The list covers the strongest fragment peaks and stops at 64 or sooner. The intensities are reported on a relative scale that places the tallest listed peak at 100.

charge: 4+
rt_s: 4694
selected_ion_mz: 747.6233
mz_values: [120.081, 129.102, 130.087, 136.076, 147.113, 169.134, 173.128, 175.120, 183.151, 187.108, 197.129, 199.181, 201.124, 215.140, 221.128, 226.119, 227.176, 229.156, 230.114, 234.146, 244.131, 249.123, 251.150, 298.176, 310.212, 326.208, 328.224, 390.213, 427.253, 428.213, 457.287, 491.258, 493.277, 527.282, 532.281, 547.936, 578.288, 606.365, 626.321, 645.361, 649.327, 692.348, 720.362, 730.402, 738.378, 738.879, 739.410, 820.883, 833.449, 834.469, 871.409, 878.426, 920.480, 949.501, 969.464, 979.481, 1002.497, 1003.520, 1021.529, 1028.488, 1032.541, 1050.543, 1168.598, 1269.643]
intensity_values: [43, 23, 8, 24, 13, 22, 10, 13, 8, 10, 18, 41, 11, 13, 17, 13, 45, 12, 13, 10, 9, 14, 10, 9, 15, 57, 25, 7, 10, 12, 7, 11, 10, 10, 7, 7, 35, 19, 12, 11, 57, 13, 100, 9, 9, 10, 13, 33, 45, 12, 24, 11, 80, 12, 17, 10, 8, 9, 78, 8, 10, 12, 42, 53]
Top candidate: HLLELIDDTPVTPGETRPAYDGYEASK
Probability: 90%
Modified residues: none; Molecular formula: C132H203N33O46; Explained intensity: 18%; Backbone bonds with an ion: 10 of 26; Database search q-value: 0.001; Observed mass: 2986.464 Da; Order not fixed by the main ion series: H1-L2, L3-E4, I6-D7, P10-V11, P13-A25
Peak annotations: {"129.102": "y(1)-H2O", "130.087": "y(1)-NH3", "136.076": "imm(Y)", "147.113": "y(1)", "234.146": "y(2)", "251.150": "b(2)", "493.277": "b(4)", "606.365": "b(5)", "820.883": "y(15) 2+", "834.469": "b(7)", "871.409": "y(16) 2+", "949.501": "b(8)", "969.464": "y(18) 2+", "1032.541": "b(9)-H2O", "1050.543": "b(9)"}
Likely also present: LLTFTSLAASTQSR [z=2] - y(1) 175.120, b(2) 227.176, b(3) 328.224, y(3) 390.213, y(4) 491.258, y(5) 578.288, y(6) 649.327, y(7) 720.362, y(8) 833.449, y(9) 920.480, y(10) 1021.529, y(11) 1168.598, y(12) 1269.643

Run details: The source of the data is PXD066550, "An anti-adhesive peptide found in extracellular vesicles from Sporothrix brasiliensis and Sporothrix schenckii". The sample was taken from Sporothrix sp. Enzyme used for proteolysis: trypsin. The spectra come from Orbitrap Exploris 480, and fragmentation was by HCD.